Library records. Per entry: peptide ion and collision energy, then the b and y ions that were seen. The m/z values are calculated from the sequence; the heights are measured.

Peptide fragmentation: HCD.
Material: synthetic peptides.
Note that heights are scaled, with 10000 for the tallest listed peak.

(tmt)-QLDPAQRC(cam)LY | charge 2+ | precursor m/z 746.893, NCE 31
358.229|1200 [b1]
471.313|600 [b2]
519.798|400 [b7++]
586.340|8599 [b3]
599.814|300 [b8++]
611.297|100 [y4]
656.356|500 [b9++]
754.430|600 [b5]
882.488|400 [b6]
907.445|10000 [y7]
1022.472|300 [y8]
1135.556|500 [y9]

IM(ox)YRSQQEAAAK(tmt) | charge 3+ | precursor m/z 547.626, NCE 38
261.127|1700 [b2]
376.276|6299 [y1]
398.195|900 [b6++]
447.313|10000 [y2]
462.224|1600 [b7++]
518.350|9902 [y3]
526.745|1400 [b8++]
589.387|6401 [y4]
690.875|4299 [y10++]
718.430|1899 [y5]
764.393|2100 [y11++]
795.382|2100 [b6]
923.440|1300 [b7]

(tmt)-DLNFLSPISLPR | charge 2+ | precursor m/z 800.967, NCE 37
175.119|1899 [y1]
272.172|4099 [y2]
345.197|10000 [b1]
385.256|900 [y3]
458.281|3301 [b2]
472.288|1300 [y4]
572.324|6201 [b3]
585.372|300 [y5]
682.425|3701 [y6]
719.393|6201 [b4]
769.457|4299 [y7]
832.477|5601 [b5]
882.541|3301 [y8]
919.509|8398 [b6]
1016.561|200 [b7]
1029.609|2600 [y9]
1129.646|1100 [b8]
1143.652|3601 [y10]
1216.677|1400 [b9]
1256.736|4600 [y11]
1329.762|500 [b10]

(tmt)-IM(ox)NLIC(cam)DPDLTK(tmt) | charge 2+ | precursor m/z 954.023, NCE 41
343.254|3999 [b1]
376.276|4399 [y1]
477.323|2900 [y2]
490.290|600 [b2]
590.407|5000 [y3]
604.333|1100 [b3]
705.434|500 [y4]
717.417|800 [b4]
802.487|10000 [y5]
830.501|300 [b5]
917.514|700 [y6]
1077.545|1000 [y7]
1105.558|300 [b7]
1190.629|400 [y8]
1303.713|100 [y9]
1317.638|100 [b9]
1417.756|100 [y10]

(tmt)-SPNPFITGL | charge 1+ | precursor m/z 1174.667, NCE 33
290.171|300 [y3]
317.202|6699 [b1]
403.255|200 [y4]
414.255|300 [b2]
528.298|9502 [b3]
625.351|1600 [b4]
647.376|2700 [y6]
772.419|10000 [b5]
858.472|2100 [y8]
885.503|7700 [b6]
986.551|2800 [b7]
1043.572|1300 [b8]

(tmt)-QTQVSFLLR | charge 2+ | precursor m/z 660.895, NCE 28
175.119|10000 [y1]
288.203|600 [y2]
358.229|5698 [b1]
401.287|400 [y3]
459.276|1200 [b2]
548.355|400 [y4]
587.335|1500 [b3]
635.388|1200 [y5]
686.403|2000 [b4]
734.456|700 [y6]
773.435|1600 [b5]
862.515|900 [y7]
920.504|1899 [b6]
963.562|2500 [y8]
1033.588|2100 [b7]
1146.672|1500 [b8]

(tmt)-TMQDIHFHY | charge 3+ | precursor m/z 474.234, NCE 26
182.081|6299 [y1]
302.137|2000 [y4++]
319.140|1899 [y2]
331.218|700 [b1]
358.679|2900 [y5++]
416.193|200 [y6++]
462.258|2400 [b2]
466.208|1801 [y3]
478.247|2400 [b6++]
551.781|1200 [b7++]
590.317|1000 [b3]
603.267|2700 [y4]
620.311|1801 [b8++]
705.344|10000 [b4]
716.352|500 [y5]
818.428|2100 [b5]
831.378|900 [y6]
955.487|400 [b6]
959.437|100 [y7]
1102.555|600 [b7]

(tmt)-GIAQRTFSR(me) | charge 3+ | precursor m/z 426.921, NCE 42
189.135|10000 [y1]
276.167|3201 [y2]
287.192|7202 [b1]
378.240|1100 [b5++]
400.276|9800 [b2]
404.725|400 [y6++]
423.235|4299 [y3]
428.764|500 [b6++]
440.243|1100 [y7++]
471.313|5898 [b3]
496.785|400 [y8++]
502.298|300 [b7++]
524.283|5400 [y4]
545.814|400 [b8++]
599.371|1400 [b4]

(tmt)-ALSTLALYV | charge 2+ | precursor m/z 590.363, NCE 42
118.086|300 [y1]
281.150|2500 [y2]
301.207|1700 [b1]
414.291|1801 [b2]
501.323|1801 [b3]
602.371|9102 [b4]
715.455|8799 [b5]
786.492|10000 [b6]
899.576|700 [b7]

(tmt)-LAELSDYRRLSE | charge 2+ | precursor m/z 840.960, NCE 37
343.254|3601 [b1]
414.291|2400 [b2]
504.278|2100 [y4]
543.334|4700 [b3]
569.796|800 [y9++]
656.418|2000 [b4]
667.375|1000 [b9++]
723.917|400 [b10++]
743.450|1300 [b5]
767.433|2800 [b11++]
823.442|9399 [y6]
858.477|10000 [b6]
1021.540|700 [b7]
1025.501|500 [y8]
1138.585|900 [y9]
1177.641|700 [b8]
1267.628|700 [y10]
1338.665|700 [y11]